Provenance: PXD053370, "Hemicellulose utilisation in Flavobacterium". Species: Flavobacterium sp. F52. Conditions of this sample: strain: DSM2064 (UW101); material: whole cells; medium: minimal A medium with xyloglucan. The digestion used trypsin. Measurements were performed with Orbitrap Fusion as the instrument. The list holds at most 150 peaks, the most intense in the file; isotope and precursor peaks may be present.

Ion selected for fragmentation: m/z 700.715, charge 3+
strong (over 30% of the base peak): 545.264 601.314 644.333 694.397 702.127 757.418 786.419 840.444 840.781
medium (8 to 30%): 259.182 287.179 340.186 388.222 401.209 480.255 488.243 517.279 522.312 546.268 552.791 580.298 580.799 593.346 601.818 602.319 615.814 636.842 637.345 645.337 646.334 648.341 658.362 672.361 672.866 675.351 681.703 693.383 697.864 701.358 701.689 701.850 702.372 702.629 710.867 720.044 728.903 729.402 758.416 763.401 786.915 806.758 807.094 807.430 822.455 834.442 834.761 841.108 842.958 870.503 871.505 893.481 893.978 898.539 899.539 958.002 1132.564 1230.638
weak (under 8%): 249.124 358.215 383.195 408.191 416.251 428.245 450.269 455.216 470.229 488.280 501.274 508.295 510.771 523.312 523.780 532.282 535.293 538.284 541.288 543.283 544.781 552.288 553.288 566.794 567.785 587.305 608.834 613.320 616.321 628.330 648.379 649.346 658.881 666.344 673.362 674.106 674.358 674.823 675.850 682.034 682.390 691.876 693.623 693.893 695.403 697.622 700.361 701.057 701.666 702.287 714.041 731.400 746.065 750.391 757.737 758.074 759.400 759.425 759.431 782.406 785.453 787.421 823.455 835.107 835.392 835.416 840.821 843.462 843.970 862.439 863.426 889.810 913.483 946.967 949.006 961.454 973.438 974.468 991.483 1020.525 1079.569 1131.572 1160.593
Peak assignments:
383.20: y3-H2O
401.21: y3
470.23: y4-H2O
488.24: y4
545.26: y5
546.27: y5 isotope
615.81: b12++
616.32: b12++ isotope
644.33: y6
645.34: y6 isotope
672.36: b13++
672.87: b13++ isotope
673.36: b13++ 2nd isotope
681.70: y19+++
682.03: y19+++ isotope
728.90: b14++
729.40: b14++ isotope
731.40: b7
757.42: y7
758.42: y7 isotope
759.43: y7 2nd isotope
870.50: y8
871.51: y8 isotope
949.01: y18-H2O++
958.00: y18++
961.45: b9
1131.57: b11
1230.64: b12
Leading candidate: GKFDGLIDDLGVLIVGSPER
Posterior probability: 90%
Mods: none | Calculated mass: 2099.1263 Da | Source protein: Luciferase (NU08_1901, A0A444VZR2) | Protein positions: 271-290 | Neutral mass: 2099.123 Da